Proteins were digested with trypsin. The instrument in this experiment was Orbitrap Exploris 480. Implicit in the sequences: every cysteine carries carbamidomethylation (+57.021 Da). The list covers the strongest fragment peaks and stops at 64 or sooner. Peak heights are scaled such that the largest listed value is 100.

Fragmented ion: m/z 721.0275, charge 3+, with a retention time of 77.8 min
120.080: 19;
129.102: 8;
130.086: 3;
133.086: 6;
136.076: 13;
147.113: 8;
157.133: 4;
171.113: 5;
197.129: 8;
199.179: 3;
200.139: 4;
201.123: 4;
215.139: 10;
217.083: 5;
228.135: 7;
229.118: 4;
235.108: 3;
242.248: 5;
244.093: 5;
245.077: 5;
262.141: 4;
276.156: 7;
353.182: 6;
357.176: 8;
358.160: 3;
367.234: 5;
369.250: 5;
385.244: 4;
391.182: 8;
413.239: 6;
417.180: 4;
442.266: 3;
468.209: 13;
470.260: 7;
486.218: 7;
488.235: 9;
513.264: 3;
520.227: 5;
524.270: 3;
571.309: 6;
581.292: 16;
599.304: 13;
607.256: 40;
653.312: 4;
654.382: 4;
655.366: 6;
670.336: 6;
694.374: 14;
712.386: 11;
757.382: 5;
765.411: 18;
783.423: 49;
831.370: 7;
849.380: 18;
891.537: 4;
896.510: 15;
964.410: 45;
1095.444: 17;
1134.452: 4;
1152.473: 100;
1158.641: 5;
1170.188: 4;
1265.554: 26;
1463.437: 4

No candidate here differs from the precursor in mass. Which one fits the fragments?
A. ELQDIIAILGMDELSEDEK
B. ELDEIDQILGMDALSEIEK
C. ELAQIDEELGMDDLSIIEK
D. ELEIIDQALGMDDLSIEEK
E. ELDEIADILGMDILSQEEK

Answer: A
Matching b and y ions: 15 for A, 3 for B, 3 for C, 2 for D and 3 for E.

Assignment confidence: 99%
Ions assigned:
147.113	y1
276.156	y2
391.182	y3
520.227	y4
607.256	y5
849.380	y7
964.410	y8
1095.444	y9
1152.473	y10
1265.554	y11
486.218	b4
599.304	b5
712.386	b6
783.423	b7
896.510	b8
129.102	y1-H2O
130.086	y1-NH3
831.370	y7-H2O
1134.452	y10-H2O
353.182	b3-H2O
468.209	b4-H2O
581.292	b5-H2O
694.374	b6-H2O
765.411	b7-H2O
215.139	a2
571.309	a5
171.113	internal LG
201.123	internal LS
217.083	internal SE
229.118	internal DI
244.093	internal QD
245.077	internal DE
357.176	internal LQD
358.160	internal DEL
413.239	internal DIIA
417.180	internal LGMD
470.260	internal LQDI